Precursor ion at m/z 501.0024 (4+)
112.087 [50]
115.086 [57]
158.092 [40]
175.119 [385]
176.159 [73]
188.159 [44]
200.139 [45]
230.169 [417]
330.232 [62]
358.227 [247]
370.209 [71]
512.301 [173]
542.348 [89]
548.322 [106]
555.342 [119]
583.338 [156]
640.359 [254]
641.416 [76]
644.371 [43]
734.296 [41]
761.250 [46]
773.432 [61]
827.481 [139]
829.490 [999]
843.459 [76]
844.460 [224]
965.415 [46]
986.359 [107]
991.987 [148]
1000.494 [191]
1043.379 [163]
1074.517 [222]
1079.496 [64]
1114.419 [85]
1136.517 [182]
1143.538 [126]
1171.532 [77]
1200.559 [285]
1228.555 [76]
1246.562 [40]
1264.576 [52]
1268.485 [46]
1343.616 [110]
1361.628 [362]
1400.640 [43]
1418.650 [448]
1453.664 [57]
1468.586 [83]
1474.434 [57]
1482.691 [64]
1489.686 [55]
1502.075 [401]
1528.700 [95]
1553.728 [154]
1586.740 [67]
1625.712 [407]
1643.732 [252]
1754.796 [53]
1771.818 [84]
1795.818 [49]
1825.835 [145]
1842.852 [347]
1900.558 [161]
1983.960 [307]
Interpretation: no reliable match
Precursor neutral mass: 1999.980 Da

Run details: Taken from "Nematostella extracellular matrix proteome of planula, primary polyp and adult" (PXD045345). Source organism: Nematostella vectensis. Sample details: material: decellularized mesoglea (extracellular matrix). Proteolytic enzyme: trypsin. The data come from Q Exactive.